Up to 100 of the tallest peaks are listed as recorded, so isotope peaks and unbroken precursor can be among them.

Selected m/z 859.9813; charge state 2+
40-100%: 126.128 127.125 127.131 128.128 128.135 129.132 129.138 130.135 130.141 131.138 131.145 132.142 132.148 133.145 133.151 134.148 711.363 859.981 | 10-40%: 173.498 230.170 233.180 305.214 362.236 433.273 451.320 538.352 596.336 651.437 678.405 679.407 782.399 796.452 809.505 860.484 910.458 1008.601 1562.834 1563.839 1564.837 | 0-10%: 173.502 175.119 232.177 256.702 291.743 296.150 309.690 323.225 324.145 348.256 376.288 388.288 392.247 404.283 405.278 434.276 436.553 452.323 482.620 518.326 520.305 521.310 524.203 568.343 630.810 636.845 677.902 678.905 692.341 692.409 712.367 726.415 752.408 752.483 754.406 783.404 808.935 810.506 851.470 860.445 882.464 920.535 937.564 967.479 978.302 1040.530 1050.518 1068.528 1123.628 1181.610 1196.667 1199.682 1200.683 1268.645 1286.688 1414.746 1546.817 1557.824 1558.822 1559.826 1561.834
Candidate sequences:
- [+304.2071]-GAYDAQGTLSK[+304.2071] (0.99)
Modifications: a TMTpro tag on the N-terminus and a TMTpro tag on K11; Molecular formula: C63[13C]14H125N15[15N]4O24; Calculated mass: 1717.9496 Da; Precursor mass error: -0.9 ppm; Backbone bonds with an ion: 10 of 10; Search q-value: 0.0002; Organism: Rattus norvegicus; Order not shown by the fragments: none
Labelled peaks: 126.13 reporter ion, 127.13 reporter ion, 127.13 reporter ion, 128.13 reporter ion, 128.14 reporter ion, 129.13 reporter ion, 129.14 reporter ion, 130.14 reporter ion, 130.14 reporter ion, 131.14 reporter ion, 131.15 reporter ion, 132.14 reporter ion, 132.15 reporter ion, 133.15 reporter ion, 133.15 reporter ion, 134.15 reporter ion, 305.21 tag ion, 362.24 b(1), 405.28 a(2), 433.27 b(2), 434.28 b(2) 13C, 451.32 y(1), 452.32 y(1) 13C, 538.35 y(2), 568.34 a(3), 596.34 b(3), 651.44 y(3), 711.36 b(4), 712.37 b(4) 13C, 752.48 y(4), 754.41 a(5), 782.40 b(5), 783.40 b(5) 13C, 809.51 y(5), 810.51 y(5) 13C, 851.47 precursor-NH3^2, 859.98 precursor^2, 860.48 precursor^2 13C, 882.46 a(6), 910.46 b(6), 920.54 y(6)-NH3, 937.56 y(6), 967.48 b(7), 1008.60 y(7), 1040.53 a(8), 1050.52 b(8)-H2O, 1068.53 b(8), 1123.63 y(8), 1181.61 b(9), 1268.65 b(10), 1286.69 y(9)

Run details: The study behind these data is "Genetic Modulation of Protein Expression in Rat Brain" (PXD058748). This sample is of Rattus norvegicus origin. Experimental condition: material: whole brain. The enzyme used for digestion was trypsin. Instrument and fragmentation method: Orbitrap Fusion, HCD.